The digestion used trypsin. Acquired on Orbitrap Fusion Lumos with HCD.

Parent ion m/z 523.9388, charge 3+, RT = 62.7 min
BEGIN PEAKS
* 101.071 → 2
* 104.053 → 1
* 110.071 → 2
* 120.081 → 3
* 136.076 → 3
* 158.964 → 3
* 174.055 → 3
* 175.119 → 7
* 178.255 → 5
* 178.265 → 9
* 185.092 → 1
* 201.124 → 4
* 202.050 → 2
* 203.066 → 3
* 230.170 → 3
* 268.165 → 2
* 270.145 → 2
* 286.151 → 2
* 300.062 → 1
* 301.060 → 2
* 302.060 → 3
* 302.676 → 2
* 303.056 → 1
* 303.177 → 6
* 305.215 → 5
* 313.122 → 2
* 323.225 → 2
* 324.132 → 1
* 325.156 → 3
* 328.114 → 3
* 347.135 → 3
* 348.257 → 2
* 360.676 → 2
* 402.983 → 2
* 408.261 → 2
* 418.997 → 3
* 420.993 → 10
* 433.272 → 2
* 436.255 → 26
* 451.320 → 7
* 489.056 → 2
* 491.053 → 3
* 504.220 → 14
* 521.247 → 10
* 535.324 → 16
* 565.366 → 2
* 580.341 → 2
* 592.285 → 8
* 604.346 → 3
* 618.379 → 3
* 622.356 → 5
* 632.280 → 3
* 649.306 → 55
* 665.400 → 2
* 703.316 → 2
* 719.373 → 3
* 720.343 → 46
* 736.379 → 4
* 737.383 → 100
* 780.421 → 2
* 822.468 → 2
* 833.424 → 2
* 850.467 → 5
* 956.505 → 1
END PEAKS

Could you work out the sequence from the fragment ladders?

The precursor at m/z 523.9388 with charge 3+ has a neutral mass of 1568.795 Da.

y series, reading in from the C-terminus, initial value water plus a proton (19.018):
y1 175.119: +156.101 = R
y2 303.177: +128.058 = Q
y(n) 521.247: +218.070 = a gap that fits A + M(+15.99), or M + S (order open)
y(n) 592.285: +71.038 = A
y(n) 649.306: +57.021 = G
y(n) 720.343: +71.037 = A
y(n) 833.424: +113.081 = L/I
Going from the last y ion to the whole peptide (MH+): 736.38 = an unresolved gap

b series, read from the N-terminus, beginning at a proton (1.007):
b1 436.255: +435.248 = M with the terminal +304.21
b2 535.324: +99.069 = V
b3 622.356: +87.032 = S
b4 737.383: +115.027 = D
b5 850.467: +113.084 = L/I

So far the sequence reads (tmtpro)-MVSDLAGA[gap 218.070]QR, with masses in place of the unread parts. Leu and Ile weigh the same, so both are written L.

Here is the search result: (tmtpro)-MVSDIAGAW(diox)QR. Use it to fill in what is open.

218.070 Da is W(diox), whose residues add up to 218.069.
The whole peptide comes to 1568.794 Da, against 1568.795 measured.

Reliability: 90%
Fragment annotation: y1 = 175.119 | y2 = 303.177 | y3 = 521.247 | y4 = 592.285 | y5 = 649.306 | y5++ = 325.156 | y6 = 720.343 | y6++ = 360.676 | y7 = 833.424 | b1 = 436.255 | b2 = 535.324 | b3 = 622.356 | b4 = 737.383 | b5 = 850.467 | y2-NH3 = 286.151 | y3-NH3 = 504.220 | y5-NH3 = 632.280 | y6-NH3 = 703.316 | b3-H2O = 604.346 | b4-H2O = 719.373 | a1 = 408.261 | a5 = 822.468 | internal-SD = 203.066 | internal-W(diox)Q = 347.135 | imm(Q) = 101.071 | imm(M) = 104.053 | whole tag = 305.215